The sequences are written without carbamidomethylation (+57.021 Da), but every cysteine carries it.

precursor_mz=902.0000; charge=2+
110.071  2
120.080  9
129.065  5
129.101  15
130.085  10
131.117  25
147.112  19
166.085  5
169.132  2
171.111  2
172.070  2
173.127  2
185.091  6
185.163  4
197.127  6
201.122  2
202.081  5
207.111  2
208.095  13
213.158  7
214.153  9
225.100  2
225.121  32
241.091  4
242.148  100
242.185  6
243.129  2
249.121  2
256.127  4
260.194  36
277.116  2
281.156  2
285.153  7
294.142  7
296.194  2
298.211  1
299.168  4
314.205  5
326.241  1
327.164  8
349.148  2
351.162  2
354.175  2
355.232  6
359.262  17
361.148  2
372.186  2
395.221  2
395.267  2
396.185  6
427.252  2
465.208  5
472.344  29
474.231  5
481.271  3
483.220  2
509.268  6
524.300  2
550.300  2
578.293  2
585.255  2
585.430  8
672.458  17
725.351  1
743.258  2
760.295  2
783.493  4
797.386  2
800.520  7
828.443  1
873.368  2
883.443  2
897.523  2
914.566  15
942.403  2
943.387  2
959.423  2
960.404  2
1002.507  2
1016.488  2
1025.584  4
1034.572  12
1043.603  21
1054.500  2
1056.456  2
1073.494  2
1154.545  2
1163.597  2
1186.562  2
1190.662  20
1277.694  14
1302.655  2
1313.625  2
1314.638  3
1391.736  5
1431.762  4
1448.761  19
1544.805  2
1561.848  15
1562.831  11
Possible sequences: {"IQIGNSFENQSILVLK": "99%"}
Mods: none
Chemical formula: C81H135N21O25
Theoretical neutral mass: 1801.9938 Da
Error: -4.6 ppm
Intensity explained: 72%
Protein match: Carboxypeptidase A5 (CPA5, Q8WXQ8)
Neutral mass: 1801.985 Da
Assignments:
120.080 → immonium F
129.101 → y1-H2O
130.085 → y1-NH3
147.112 → y1
171.111 → internal IG
172.070 → internal GN
173.127 → internal SI-CO
185.163 → internal LV-CO
201.122 → internal SI
202.081 → internal NS
213.158 → internal LV
214.153 → a2
225.121 → b2-NH3
242.148 → b2
242.185 → y2-H2O
249.121 → internal FE-CO
260.194 → y2
277.116 → internal FE
285.153 → internal IGN
296.194 → internal SIL-H2O
299.168 → internal QIG
314.205 → internal SIL
326.241 → internal ILV
349.148 → internal NSF
355.232 → b3
359.262 → y3
372.186 → internal IGNS
395.221 → b4-NH3
472.344 → y4
509.268 → b5-NH3
585.430 → y5
672.458 → y6
783.493 → y7-NH3
800.520 → y7
897.523 → y8-NH3
914.566 → y8
1025.584 → y9-H2O
1043.603 → y9
1190.662 → y10
1277.694 → y11
1313.625 → b12-H2O
1314.638 → b12-NH3
1391.736 → y12
1448.761 → y13
1544.805 → y14-NH3
1561.848 → y14

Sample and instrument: Sampled organism(s): Homo sapiens. Digestion of the proteins employed trypsin. How were the ions fragmented? By HCD.